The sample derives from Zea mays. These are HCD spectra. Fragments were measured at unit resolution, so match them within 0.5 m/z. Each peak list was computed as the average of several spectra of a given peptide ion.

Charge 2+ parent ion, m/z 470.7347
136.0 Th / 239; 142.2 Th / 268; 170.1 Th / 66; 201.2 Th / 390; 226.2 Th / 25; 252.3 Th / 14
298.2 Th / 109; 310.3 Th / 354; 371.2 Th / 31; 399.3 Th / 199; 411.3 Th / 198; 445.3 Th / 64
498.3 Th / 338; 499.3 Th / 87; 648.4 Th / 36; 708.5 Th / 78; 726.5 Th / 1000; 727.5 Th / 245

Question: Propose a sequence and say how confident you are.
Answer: DVDLSTYK
Assignment confidence: near certain, 99%

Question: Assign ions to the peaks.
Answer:
  310.3 y2
  411.3 y3
  498.3 y4
  726.5 y6
  708.5 y6-H2O
  136.0 immonium Y
  499.3 y4 iso1
  727.5 y6 iso1

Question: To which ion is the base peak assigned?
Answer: The signal at m/z 726.5 corresponds to y6, namely the last 6 residues (DLSTYK), charge 1+.